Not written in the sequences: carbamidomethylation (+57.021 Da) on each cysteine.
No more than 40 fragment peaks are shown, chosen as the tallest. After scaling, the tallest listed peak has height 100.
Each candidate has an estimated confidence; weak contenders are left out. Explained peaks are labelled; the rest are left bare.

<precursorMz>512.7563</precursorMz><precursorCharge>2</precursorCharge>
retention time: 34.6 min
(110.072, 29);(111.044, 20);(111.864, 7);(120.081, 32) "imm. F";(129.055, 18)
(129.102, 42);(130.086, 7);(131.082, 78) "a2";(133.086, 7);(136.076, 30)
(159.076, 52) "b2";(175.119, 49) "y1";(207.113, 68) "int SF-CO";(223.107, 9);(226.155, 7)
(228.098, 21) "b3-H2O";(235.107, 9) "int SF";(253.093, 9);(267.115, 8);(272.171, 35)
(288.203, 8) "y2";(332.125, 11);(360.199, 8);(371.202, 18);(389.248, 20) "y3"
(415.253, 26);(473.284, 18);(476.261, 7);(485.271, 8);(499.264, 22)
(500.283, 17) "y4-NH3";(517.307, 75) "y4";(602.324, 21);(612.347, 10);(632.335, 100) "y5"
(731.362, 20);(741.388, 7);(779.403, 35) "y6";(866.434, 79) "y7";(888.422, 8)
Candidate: SASFDQTIR
ID confidence: 99%
Modifications: none
Monoisotopic mass: 1023.4985 Da
Precursor error: -0.5 ppm
Bonds covered: 7 of 8
Protein match: WD40 repeat-containing protein SMU1 (SMU1, Q2TAY7)
Position in protein: 324-332
Protein's organism: Homo sapiens
Residues the ladder does not order: S1-A2

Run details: The sample was obtained from Homo sapiens. Fragmented using HCD.